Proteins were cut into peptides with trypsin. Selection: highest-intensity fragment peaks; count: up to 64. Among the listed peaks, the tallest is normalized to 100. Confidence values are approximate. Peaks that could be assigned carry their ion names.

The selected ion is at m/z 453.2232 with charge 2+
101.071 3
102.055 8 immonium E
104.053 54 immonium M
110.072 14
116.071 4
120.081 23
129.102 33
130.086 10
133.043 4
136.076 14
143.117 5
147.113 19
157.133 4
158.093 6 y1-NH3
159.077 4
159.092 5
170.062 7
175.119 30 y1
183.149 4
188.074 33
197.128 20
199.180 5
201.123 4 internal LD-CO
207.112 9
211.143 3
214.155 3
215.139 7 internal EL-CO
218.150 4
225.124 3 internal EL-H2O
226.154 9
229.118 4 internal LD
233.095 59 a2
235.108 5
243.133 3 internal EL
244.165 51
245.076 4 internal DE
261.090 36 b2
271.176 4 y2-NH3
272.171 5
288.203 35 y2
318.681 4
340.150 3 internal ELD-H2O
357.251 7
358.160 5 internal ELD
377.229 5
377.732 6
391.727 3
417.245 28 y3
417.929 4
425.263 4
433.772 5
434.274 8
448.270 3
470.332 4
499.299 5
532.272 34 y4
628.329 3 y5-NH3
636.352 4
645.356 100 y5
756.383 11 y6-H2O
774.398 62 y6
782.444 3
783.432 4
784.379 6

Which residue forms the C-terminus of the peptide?
Arginine, symbol R.

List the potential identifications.
- MELDELR, probability 0.99

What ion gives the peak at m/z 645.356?
m/z 645.356, ion y5, the last 5 residues (LDELR), charge 1+.

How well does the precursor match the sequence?
Referenced to the computed m/z of 453.2235, the error is -0.6 ppm.

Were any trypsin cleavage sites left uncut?
No.